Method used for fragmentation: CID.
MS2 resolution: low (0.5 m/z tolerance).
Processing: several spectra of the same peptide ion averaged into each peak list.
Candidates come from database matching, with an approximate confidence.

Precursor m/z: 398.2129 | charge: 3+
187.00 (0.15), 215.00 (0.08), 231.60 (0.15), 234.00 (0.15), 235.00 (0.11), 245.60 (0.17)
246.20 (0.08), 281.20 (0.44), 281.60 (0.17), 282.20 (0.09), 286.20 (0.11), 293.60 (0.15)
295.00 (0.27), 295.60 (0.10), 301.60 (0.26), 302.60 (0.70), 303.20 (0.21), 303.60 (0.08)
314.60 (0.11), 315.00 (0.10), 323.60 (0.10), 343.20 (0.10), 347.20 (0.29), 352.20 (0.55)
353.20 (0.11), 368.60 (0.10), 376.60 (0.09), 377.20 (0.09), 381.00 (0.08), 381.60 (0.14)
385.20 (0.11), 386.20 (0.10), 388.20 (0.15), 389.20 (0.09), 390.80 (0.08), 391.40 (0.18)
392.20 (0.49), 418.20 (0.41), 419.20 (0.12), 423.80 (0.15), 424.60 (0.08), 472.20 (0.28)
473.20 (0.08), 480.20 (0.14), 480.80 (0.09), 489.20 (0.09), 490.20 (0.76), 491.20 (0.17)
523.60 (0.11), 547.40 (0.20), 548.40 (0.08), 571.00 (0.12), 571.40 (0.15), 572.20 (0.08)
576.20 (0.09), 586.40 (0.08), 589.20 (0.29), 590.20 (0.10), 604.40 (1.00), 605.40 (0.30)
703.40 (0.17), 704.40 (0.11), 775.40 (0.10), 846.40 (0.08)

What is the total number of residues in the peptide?
Residues: 12.

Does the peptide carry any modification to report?
Yes, list oxidation on M3.

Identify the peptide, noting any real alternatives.
TIM[Oxidation]GAVGEAISK
How sure: 99%

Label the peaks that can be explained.
y2	234.00
y3	347.20
y4	418.20
y5	547.40
y6	604.40
y6++	302.60
y7	703.40
y7++	352.20
b2	215.00
b6	589.20
b7++	323.60
b8	775.40
b9	846.40
b9++	423.80
b10++	480.20
y6-H2O	586.40
b5-H2O	472.20
b8++ or y8++	388.20
b5 or y10++	490.20
prec-H2O+++	392.20
b5-H2O isotope	473.20
y5 isotope	548.40
b6 isotope	590.20
y6 isotope	605.40

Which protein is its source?
Hemoglobin subunit alpha (hbaa1, Q90487), residues 63 to 74.

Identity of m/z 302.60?
That's y6++ at m/z 302.60, in other words the last 6 residues (GEAISK), charge 2+.